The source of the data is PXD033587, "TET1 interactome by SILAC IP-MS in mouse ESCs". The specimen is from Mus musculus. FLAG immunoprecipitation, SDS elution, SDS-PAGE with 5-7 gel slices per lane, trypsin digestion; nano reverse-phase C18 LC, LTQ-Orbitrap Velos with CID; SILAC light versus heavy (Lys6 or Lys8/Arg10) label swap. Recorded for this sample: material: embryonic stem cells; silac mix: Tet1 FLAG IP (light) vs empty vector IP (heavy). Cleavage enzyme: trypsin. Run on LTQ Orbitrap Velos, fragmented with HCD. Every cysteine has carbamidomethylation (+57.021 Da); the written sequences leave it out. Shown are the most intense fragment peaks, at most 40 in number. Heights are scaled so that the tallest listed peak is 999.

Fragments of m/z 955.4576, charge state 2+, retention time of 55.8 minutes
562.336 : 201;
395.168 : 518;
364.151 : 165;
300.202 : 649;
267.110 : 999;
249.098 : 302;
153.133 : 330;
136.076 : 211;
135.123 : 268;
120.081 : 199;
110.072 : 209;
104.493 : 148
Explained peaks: 153.133 (y1 +K(+6)); 300.202 (y2 +F); 562.336 (y4 +YV); 267.110 (b2 +EH); 395.168 (b3 +Q); 135.123 (y1-H2O); 249.098 (b2-H2O); 364.151 (internal YEA); 110.072 (imm(H)); 120.081 (imm(F)); 136.076 (imm(Y))
Leading candidate: EHQNFYEASLEYVFK(+6) (very likely)
Chemical formula: C83[13C]6H122N20O27
Mass error: +0.9 ppm
Share of listed intensity explained: 96%
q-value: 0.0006
Species: Mus musculus
Measured neutral mass: 1908.901 Da
Residues whose order the peaks leave open: E1-H2, N4-E11, Y12-V13